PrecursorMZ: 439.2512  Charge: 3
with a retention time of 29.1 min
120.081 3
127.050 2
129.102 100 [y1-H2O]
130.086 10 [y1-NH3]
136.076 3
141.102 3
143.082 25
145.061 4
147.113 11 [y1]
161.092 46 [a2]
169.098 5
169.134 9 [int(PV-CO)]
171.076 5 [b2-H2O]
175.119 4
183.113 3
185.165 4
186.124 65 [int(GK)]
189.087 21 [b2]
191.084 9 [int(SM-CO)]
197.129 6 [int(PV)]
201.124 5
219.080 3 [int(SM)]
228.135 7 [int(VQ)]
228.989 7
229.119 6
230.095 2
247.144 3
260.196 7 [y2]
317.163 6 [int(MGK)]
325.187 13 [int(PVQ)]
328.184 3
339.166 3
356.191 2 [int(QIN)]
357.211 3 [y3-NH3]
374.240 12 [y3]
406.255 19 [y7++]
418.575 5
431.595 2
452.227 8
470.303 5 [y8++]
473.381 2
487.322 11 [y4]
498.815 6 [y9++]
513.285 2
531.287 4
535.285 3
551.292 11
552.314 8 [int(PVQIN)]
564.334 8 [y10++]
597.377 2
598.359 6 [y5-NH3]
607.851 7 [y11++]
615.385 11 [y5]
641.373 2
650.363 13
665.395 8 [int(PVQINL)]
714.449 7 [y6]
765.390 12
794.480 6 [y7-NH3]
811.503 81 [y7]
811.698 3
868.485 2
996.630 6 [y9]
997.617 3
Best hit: TSMGKPVQINLK (confidence 99%)
Molecular formula: C57H102N16O17S
Precursor mass error: -0.9 ppm
Bond coverage: 11 of 11
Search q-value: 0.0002
Observed mass: 1314.732 Da

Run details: Sample details: organism: Metallosphaera javensis and Candidatus Micrarchaeota ARM-1; material: whole cells; treatment: co-culture with symbiont ARM-1. The protease here was trypsin. MS/MS on Orbitrap Exploris 480, fragmentation by HCD.